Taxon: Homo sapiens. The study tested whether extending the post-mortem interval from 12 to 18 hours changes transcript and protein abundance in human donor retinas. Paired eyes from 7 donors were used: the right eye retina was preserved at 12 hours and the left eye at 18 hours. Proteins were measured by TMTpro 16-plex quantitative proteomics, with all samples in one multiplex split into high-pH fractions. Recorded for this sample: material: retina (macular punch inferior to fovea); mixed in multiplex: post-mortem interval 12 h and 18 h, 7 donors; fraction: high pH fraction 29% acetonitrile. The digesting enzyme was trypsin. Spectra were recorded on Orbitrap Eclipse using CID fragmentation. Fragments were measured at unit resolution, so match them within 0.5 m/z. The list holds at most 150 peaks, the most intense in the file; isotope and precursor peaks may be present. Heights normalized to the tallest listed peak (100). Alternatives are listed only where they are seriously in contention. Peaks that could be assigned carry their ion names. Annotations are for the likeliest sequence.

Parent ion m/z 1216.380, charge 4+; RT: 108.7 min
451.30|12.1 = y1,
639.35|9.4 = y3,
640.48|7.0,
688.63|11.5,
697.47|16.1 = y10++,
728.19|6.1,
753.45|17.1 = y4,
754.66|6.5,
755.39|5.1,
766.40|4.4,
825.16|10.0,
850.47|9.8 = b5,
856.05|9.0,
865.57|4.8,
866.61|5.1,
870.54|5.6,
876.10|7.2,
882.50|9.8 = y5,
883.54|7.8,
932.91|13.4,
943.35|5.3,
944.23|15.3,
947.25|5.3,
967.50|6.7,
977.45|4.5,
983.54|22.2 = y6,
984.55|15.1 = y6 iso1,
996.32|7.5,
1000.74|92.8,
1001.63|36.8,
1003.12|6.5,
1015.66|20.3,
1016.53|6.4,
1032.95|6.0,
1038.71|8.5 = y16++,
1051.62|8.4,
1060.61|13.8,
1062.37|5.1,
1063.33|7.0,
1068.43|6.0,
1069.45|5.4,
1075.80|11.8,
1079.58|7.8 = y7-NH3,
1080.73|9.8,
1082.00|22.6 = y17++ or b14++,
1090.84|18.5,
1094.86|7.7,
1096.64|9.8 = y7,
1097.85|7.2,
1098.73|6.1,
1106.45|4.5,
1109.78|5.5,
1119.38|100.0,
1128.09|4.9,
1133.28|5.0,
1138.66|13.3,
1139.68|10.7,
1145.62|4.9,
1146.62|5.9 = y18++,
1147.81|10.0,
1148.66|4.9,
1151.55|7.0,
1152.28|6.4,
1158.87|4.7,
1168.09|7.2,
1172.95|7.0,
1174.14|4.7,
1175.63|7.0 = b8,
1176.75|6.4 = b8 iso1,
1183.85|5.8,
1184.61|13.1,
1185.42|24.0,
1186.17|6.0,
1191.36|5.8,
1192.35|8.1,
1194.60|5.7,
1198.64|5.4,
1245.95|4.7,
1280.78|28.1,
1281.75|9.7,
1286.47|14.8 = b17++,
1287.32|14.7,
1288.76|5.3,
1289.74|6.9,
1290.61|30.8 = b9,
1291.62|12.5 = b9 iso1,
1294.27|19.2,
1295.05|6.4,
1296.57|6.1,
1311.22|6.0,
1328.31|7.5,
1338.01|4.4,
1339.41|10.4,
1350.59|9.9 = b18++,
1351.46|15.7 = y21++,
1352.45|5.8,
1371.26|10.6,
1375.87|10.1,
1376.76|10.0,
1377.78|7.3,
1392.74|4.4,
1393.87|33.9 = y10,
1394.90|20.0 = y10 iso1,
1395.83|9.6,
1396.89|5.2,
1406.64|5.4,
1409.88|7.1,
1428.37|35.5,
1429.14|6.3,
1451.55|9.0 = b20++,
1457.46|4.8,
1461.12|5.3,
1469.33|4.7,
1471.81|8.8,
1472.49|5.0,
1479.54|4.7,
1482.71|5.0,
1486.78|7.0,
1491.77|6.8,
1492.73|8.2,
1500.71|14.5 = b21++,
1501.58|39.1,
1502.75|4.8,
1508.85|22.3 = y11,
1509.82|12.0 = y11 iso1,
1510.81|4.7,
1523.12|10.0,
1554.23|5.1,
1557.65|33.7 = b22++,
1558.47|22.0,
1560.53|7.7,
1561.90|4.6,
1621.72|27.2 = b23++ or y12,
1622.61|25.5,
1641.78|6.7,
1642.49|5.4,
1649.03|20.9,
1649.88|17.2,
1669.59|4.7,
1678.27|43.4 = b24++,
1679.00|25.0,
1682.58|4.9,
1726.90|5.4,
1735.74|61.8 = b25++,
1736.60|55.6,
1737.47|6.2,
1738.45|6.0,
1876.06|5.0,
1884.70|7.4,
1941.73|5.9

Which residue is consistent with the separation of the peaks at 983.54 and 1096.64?
The gap is 113.10, which matches leucine or isoleucine (L/I), residue mass 113.08.

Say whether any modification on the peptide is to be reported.
Yes. Present: a TMTpro tag on the N-terminus, a TMTpro tag on K14 and a TMTpro tag on K35.

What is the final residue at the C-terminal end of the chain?
Lysine, K.

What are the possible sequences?
- [TMTpro]-LMGDEPDLDPDINK[TMTpro]DFFESNVLQLDPSLLTENGMK[TMTpro], 0.99

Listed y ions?
y1, y3, y4, y5, y6, y7, y10, y11, y16, y18 and y21.